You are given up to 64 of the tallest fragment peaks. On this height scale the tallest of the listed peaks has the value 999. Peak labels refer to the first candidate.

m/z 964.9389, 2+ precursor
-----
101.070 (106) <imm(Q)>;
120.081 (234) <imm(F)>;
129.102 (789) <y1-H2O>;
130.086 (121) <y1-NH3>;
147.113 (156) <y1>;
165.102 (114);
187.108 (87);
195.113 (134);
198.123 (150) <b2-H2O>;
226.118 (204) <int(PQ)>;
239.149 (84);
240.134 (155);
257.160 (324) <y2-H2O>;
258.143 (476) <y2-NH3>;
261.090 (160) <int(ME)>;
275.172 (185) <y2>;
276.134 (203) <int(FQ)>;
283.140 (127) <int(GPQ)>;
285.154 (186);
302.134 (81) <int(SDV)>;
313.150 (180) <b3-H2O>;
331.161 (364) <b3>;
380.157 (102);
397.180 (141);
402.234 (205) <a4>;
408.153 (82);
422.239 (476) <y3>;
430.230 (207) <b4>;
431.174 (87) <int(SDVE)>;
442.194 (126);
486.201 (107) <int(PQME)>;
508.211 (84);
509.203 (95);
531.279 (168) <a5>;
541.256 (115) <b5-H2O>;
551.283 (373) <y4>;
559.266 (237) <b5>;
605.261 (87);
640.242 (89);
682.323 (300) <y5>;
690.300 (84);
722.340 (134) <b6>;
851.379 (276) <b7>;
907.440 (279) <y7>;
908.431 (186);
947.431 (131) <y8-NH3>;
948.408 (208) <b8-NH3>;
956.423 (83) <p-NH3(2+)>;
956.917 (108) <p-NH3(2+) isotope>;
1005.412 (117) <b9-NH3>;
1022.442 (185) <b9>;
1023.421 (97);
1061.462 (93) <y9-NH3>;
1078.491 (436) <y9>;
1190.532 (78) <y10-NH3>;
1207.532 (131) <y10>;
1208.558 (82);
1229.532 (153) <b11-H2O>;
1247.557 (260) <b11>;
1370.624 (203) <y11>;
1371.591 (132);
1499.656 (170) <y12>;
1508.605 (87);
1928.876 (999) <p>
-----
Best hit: KSDVEYENGPQMEFQK (very high)
Mass error: +0.5 ppm
Intensity explained: 82%
Bond coverage: 11 of 15
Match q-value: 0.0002
Measured neutral mass: 1927.863 Da
Order taken from the database: K1-D3, N8-G9, P10-Q11

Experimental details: Sample details: material: cells. Digestion of the proteins employed trypsin. Instrument = Orbitrap Fusion Lumos.